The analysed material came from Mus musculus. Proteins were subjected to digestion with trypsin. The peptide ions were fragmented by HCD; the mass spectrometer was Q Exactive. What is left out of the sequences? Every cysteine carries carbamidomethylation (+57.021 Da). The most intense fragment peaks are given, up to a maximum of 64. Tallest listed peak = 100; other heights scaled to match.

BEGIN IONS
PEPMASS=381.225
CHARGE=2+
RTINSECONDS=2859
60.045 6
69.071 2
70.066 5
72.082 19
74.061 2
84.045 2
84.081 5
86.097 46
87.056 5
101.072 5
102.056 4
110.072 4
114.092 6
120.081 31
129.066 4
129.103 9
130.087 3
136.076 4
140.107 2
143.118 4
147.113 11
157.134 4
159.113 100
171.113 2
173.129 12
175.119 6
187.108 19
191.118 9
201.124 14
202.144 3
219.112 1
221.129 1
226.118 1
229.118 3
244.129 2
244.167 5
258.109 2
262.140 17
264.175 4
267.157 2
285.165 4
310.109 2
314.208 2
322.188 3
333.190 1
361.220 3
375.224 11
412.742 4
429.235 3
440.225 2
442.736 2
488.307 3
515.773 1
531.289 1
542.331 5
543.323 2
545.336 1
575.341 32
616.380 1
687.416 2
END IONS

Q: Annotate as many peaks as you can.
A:
m/z 147.113: y1 +K
m/z 262.140: y2 +D
m/z 375.224: y3 +L
m/z 488.307: y4 +L
m/z 575.341: y5 +S
m/z 187.108: b2 +SV
m/z 129.103: y1-H2O
m/z 130.087: y1-NH3
m/z 244.129: y2-H2O
m/z 60.045: a1
m/z 159.113: a2
m/z 173.129: int(SL-CO)
m/z 201.124: int(SL)
m/z 229.118: int(LD)
m/z 314.208: int(SLL)
m/z 429.235: int(SLLD)
m/z 72.082: Imm-V
m/z 84.081: Imm-K-NH3
m/z 86.097: Imm-L/I

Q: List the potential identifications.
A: SVSLLDK
Reliability: probable

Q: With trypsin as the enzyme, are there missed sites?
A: No missed sites.

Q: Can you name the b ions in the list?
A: b2.

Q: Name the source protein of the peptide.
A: Coiled-coil domain-containing protein 81 (Ccdc81, Q9D5W4), residues 273 to 279 (not unique: other genes encoding it, 1).